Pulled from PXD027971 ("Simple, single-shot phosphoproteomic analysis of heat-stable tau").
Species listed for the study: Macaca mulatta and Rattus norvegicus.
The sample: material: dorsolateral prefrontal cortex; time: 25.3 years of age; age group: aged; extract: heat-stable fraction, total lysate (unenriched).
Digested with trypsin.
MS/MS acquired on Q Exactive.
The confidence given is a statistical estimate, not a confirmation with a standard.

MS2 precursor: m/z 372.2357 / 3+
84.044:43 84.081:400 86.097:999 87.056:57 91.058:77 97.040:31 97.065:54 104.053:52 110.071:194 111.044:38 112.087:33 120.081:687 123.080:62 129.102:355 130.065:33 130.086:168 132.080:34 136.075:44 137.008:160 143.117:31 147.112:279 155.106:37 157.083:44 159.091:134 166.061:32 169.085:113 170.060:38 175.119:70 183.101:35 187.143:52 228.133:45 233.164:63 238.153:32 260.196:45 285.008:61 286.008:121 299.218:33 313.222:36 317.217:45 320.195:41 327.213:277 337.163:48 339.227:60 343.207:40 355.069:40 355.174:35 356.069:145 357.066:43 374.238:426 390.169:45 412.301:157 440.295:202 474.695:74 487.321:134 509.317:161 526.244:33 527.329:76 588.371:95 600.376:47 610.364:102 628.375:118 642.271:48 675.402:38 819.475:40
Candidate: RLGLSTLGGLK, secure, 99%
Mods: none
Mass error: -1.5 ppm
Share of listed intensity explained: 58%
Bonds covered: 8 of 10
Order not fixed by the main ion series: R1-G3
Identified fragments:
84.081 → immonium K-NH3
86.097 → immonium L/I
112.087 → immonium R-NH3
129.102 → y1-H2O
130.086 → y1-NH3
147.112 → y1
155.106 → b3-H2O²⁺
228.133 → int(LGG)
260.196 → y2
299.218 → a3
317.217 → y3
327.213 → b3
374.238 → y4
412.301 → a4
440.295 → b4
487.321 → y5
509.317 → b5-H2O
527.329 → b5
588.371 → y6
600.376 → a6
610.364 → b6-H2O
628.375 → b6
675.402 → y7